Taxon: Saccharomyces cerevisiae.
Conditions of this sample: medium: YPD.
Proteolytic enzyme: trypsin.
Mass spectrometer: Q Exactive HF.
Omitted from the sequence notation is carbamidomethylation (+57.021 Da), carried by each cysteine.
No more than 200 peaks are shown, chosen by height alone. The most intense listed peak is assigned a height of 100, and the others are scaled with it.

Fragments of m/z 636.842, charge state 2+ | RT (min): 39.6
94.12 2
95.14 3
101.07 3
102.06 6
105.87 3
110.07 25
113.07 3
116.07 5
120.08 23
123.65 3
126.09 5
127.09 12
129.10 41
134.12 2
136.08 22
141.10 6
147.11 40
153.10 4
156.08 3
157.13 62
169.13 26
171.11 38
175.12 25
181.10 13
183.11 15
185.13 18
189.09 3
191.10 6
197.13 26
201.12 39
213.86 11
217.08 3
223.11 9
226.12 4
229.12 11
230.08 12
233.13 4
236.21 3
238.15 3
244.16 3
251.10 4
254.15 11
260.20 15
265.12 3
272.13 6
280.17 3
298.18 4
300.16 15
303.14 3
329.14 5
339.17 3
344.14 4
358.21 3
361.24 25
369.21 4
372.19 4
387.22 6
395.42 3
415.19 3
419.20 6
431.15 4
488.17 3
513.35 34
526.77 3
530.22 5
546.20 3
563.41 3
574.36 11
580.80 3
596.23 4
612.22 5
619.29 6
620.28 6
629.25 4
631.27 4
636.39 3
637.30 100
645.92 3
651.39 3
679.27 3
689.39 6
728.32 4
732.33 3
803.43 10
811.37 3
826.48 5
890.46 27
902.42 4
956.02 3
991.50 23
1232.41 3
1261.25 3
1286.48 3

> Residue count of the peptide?
Peptide length = 12 residues.

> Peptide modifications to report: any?
No, nothing to report.

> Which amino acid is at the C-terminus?
K (lysine).

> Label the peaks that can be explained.
y1+ +K at 147.11 | y2+ +L at 260.20 | y3+ +T at 361.24 | y5+ +NV at 574.36 | y6+ +D at 689.39 | y7+ +N at 803.43 | y8+ +S at 890.46 | y9+ +T at 991.50 | b2+ +LA at 185.13 | y1-H2O+ at 129.10 | a2+ at 157.13 | internal-DNV at 329.14 | internal-SNDN at 431.15 | internal-PTSNDN at 629.25

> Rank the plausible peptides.
LAPTSNDNVTLK
Estimated probability: 99%

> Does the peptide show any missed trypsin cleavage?
No missed sites.

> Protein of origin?
Syntaxin-8 (SYN8, P31377), residues 29 to 40.

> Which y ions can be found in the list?
y1, y2, y3, y5, y6, y7, y8 and y9.

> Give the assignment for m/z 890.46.
m/z 890.46 = y8+; the last 8 residues (SNDNVTLK), charge 1+.